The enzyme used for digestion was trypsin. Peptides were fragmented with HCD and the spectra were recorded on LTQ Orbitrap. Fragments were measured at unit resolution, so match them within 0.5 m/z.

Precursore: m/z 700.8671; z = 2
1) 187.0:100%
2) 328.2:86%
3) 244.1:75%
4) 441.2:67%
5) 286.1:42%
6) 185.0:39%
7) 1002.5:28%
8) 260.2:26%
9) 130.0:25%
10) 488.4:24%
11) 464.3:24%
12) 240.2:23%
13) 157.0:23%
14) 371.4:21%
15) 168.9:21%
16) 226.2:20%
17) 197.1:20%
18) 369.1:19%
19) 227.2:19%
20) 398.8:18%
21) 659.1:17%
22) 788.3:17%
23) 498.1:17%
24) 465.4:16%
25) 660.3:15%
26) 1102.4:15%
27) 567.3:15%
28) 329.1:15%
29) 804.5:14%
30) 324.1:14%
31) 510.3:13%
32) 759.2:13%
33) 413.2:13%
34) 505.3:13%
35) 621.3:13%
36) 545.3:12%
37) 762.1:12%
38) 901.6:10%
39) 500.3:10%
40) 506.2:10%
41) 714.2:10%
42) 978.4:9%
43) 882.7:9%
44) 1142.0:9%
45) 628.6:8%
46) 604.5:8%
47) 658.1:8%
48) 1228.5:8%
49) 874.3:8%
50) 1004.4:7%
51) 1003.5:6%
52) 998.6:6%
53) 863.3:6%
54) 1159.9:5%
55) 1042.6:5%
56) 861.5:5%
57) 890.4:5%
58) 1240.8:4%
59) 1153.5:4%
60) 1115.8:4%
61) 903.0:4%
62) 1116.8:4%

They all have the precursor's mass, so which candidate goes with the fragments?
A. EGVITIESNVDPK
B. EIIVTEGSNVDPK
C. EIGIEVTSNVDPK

The answer is A.

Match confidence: 0.99
Ions assigned: [(187.0, "b2"), (244.1, "y2"), (441.2, "y4-NH3"), (286.1, "b3"), (1002.5, "y9"), (130.0, "y1-NH3"), (168.9, "b2-H2O"), (226.2, "y2-H2O"), (788.3, "y7"), (500.3, "b5"), (1003.5, "y9 13C"), (1042.6, "b10")]